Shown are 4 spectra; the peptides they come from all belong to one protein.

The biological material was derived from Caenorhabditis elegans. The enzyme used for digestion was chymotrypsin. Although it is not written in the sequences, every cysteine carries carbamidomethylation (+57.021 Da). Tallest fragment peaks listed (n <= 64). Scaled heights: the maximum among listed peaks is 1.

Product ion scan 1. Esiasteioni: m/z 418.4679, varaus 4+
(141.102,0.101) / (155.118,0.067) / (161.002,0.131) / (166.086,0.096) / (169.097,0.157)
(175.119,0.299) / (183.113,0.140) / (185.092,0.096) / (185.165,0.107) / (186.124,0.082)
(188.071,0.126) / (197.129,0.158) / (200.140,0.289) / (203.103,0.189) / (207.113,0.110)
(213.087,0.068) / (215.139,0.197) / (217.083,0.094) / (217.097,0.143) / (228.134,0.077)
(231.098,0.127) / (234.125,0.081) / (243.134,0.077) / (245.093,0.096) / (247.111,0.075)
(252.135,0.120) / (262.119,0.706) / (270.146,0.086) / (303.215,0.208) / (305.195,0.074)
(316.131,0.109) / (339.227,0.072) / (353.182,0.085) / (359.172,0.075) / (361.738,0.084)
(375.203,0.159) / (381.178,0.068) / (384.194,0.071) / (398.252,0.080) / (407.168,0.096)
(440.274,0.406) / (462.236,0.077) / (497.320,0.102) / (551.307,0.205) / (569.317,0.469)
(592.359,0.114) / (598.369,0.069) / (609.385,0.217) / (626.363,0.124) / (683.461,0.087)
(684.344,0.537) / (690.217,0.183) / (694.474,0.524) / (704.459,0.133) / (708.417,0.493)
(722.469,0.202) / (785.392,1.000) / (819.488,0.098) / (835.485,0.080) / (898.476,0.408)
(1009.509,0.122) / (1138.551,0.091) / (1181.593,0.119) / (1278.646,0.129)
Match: FNLPATELTDEHKR (almost certain, 99%)
Ions assigned: y1 +R at 175.119, y2 +K at 303.215, y3 +H at 440.274, y4 +E at 569.317, y5 +D at 684.344, y6 +T at 785.392, y7 +L at 898.476, b2 +FN at 262.119, b3 +L at 375.203, y4-H2O at 551.307, y6-H2O++ at 384.194, y8-H2O at 1009.509, y10-H2O at 1181.593, y11-H2O at 1278.646, b2-NH3 at 245.093, a2 at 234.125, int PA-CO at 141.102, int PA at 169.097, int LT-H2O at 197.129, int NL-CO at 200.140, int TE-CO at 203.103, int TE-H2O at 213.087, int LT at 215.139, int TD at 217.083, int NL at 228.134, int TE at 231.098, int EL at 243.134, int PAT-H2O at 252.135, int PAT at 270.146

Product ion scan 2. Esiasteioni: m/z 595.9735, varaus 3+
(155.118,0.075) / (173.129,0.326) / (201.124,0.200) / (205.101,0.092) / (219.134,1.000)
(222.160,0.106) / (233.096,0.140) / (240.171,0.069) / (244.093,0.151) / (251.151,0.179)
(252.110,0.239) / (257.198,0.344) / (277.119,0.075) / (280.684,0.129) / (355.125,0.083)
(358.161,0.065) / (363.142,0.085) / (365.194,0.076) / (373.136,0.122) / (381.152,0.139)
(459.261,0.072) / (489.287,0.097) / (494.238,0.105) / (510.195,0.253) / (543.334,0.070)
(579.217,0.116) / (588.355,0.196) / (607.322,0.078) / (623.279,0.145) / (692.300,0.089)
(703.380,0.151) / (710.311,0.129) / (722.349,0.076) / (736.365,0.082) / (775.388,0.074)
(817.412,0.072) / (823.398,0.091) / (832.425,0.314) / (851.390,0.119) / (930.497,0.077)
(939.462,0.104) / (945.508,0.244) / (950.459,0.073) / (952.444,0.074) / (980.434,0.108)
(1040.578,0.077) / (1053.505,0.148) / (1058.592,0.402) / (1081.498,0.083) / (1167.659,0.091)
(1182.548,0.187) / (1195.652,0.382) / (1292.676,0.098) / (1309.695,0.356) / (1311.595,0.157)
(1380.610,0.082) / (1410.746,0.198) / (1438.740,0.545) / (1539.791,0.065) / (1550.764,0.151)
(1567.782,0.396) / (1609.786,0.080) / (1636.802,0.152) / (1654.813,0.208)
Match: KKTMVDEILHNEESL (almost certain, 99%)
Ions assigned: y2 +SL at 219.134, b2 +KK at 257.198, b4 +TM at 489.287, b5 +V at 588.355, b6 +D at 703.380, b7 +E at 832.425, b8 +I at 945.508, b9 +L at 1058.592, b10 +H at 1195.652, b11 +N at 1309.695, b12 +E at 1438.740, b13 +E at 1567.782, b14 +S at 1654.813, y2-H2O at 201.124, y6-H2O at 710.311, y7-H2O at 823.398, b2-NH3 at 240.171, b9-H2O at 1040.578, b11-NH3 at 1292.676, b13-NH3 at 1550.764, b13-H2O++ at 775.388, b14-H2O at 1636.802, a10 at 1167.659, a12 at 1410.746, a13 at 1539.791, int TM-CO at 205.101, int TM at 233.096, int NE at 244.093, int LH at 251.151, int HN at 252.110, int NEE-H2O at 355.125, int DEI at 358.161, int HNE-H2O at 363.142, int LHN at 365.194, int NEE at 373.136, int HNE at 381.152, int LHNE at 494.238, int HNEE at 510.195

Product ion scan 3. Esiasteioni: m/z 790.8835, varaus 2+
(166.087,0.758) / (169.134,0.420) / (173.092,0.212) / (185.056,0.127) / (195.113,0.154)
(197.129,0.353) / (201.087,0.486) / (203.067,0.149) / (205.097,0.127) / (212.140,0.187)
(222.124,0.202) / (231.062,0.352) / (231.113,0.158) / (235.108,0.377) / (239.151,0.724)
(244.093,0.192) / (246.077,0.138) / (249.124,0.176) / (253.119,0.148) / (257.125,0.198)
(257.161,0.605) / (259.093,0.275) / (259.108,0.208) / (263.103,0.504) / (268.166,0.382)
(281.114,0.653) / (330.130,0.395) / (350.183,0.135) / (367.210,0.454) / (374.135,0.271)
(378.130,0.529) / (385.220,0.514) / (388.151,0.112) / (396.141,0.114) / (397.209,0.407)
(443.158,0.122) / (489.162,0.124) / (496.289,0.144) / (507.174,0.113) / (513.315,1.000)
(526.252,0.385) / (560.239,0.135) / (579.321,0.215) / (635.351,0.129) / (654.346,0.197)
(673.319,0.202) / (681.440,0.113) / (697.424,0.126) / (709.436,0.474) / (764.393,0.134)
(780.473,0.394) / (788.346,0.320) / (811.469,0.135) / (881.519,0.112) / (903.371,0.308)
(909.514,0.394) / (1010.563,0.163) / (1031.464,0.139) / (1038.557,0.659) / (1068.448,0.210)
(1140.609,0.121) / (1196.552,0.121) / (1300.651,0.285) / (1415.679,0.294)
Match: KQQKPVAEEFDDF (almost certain, 99%)
Ions assigned: y1 +F at 166.087, y2 +D at 281.114, y3 +D at 396.141, y9 at 1068.448, y10 +K at 1196.552, b2 +KQ at 257.161, b3 +Q at 385.220, b4 +K at 513.315, b6 +PV at 709.436, b7 +A at 780.473, b8 +E at 909.514, b9 +E at 1038.557, b11 +FD at 1300.651, b12 +D at 1415.679, y2-H2O at 263.103, y3-H2O at 378.130, b2-H2O at 239.151, b3-H2O at 367.210, b4-NH3 at 496.289, a6 at 681.440, a8 at 881.519, a9 at 1010.563, int PV-CO at 169.134, int AE-CO at 173.092, int PV at 197.129, int AE at 201.087, int DD-CO at 203.067, int DD at 231.062, int QQ at 257.125, int EE at 259.093, int PVA at 268.166, int AEE at 330.130, int PVAE at 397.209, int EFDD at 507.174, int PVAEE at 526.252, int PVAEEF at 673.319

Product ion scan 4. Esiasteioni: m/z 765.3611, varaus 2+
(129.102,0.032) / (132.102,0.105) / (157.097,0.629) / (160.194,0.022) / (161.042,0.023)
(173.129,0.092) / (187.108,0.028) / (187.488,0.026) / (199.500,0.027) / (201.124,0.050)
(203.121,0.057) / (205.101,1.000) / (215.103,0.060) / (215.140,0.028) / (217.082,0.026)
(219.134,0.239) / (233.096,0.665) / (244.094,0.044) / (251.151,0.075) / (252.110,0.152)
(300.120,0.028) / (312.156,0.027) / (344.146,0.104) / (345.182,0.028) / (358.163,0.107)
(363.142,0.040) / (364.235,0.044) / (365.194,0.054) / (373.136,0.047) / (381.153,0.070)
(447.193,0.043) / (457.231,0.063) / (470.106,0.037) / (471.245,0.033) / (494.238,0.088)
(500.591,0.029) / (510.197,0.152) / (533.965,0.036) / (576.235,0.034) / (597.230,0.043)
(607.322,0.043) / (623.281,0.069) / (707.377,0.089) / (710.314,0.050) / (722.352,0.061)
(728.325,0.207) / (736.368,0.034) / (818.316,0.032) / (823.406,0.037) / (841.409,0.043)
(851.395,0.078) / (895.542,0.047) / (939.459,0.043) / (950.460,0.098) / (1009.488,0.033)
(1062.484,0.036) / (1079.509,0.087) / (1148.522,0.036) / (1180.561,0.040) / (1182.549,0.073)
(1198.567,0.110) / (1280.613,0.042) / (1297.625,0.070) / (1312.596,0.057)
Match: TMVDEILHNEESL (almost certain, 99%)
Ions assigned: y1 +L at 132.102, y2 +S at 219.134, y6 at 728.325, y7 +L at 841.409, y10 +DEI at 1198.567, y11 +V at 1297.625, b2 +TM at 233.096, b4 +VD at 447.193, b5 +E at 576.235, b8 +ILH at 939.459, b10 +NE at 1182.549, y2-H2O at 201.124, y6-H2O at 710.314, y7-H2O at 823.406, y10-H2O at 1180.561, y11-NH3 at 1280.613, a2 at 205.101, int VD-CO at 187.108, int VD at 215.103, int ES at 217.082, int NE at 244.094, int LH at 251.151, int HN at 252.110, int VDE at 344.146, int DEI at 358.163, int HNE-H2O at 363.142, int ILH at 364.235, int LHN at 365.194, int NEE at 373.136, int HNE at 381.153, int VDEI at 457.231, int DEIL at 471.245, int LHNE at 494.238, int HNEE at 510.197

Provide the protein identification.
Fcf2 pre-rRNA processing C-terminal domain-containing protein (CELE_Y49F6B.2, Q9N4U1).

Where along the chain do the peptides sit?
KQQKPVAEEFDDF (35-47), FNLPATELTDEHKR (129-142), KKTMVDEILHNEESL (194-208), TMVDEILHNEESL (196-208).

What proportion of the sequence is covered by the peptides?
42 of its 252 residues (17%).